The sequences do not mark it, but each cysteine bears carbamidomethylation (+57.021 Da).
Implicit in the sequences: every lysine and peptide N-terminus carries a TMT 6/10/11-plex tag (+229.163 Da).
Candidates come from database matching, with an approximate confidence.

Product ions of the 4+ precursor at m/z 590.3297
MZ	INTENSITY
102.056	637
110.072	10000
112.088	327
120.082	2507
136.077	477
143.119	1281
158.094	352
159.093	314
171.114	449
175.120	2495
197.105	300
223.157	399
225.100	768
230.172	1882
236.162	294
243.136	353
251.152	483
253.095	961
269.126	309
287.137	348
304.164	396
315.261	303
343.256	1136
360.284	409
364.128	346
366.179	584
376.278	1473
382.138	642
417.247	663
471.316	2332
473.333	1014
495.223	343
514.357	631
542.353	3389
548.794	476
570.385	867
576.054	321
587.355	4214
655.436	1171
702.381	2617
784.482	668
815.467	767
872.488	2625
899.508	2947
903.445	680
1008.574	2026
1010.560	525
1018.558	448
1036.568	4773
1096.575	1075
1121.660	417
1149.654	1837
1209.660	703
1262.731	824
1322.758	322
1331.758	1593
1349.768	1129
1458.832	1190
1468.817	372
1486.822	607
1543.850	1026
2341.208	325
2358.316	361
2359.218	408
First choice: LQAIEDHLISHGLDGLLER (99%)
Modified residues: only the fixed ones; Mass error: -0.4 ppm; Explained intensity: 87%; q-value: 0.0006; From protein: Deacetylase, histone deacetylase family (H16_A0809, Q0KDG5); Protein positions: 27-45; Species: Cupriavidus necator; Observed mass: 2357.290 Da; Order taken from the database: G15-L16
Assignments: 102.056 imm E | 110.072 imm H | 112.088 imm R-17 | 143.119 internal GL-28 | 158.094 y1-17 | 171.114 internal GL | 175.120 y1 | 197.105 internal SH-28 | 223.157 internal HL-28 | 225.100 internal SH | 230.172 whole tag | 243.136 internal IE | 251.152 internal HL | 253.095 internal DH | 287.137 y2-17 | 304.164 y2 | 315.261 a1 | 343.256 b1 | 364.128 internal EDH-18 | 366.179 internal DHL | 382.138 internal EDH | 417.247 y3 | 471.316 b2 | 495.223 internal IEDH | 514.357 a3 | 542.353 b3 | 548.794 y10^2 | 587.355 y5 | 655.436 b4 | 702.381 y6 | 784.482 b5 | 815.467 y7 | 872.488 y8 | 899.508 b6 | 1008.574 a7 | 1018.558 b7-18 | 1036.568 b7 | 1096.575 y10 | 1121.660 a8 | 1149.654 b8 | 1209.660 y11 | 1262.731 b9 | 1322.758 y12 | 1331.758 b10-18 | 1349.768 b10 | 1458.832 a11 | 1468.817 b11-18 | 1486.822 b11 | 1543.850 b12 | 2358.316 p

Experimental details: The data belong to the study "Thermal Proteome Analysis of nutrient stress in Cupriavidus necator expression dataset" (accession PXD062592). The sample material stems from Cupriavidus necator H16. Sample details: strain: H16; material: cells. Digest: trypsin. Instrument | Q Exactive. The software merged each recognised isotope cluster into one peak at charge 1.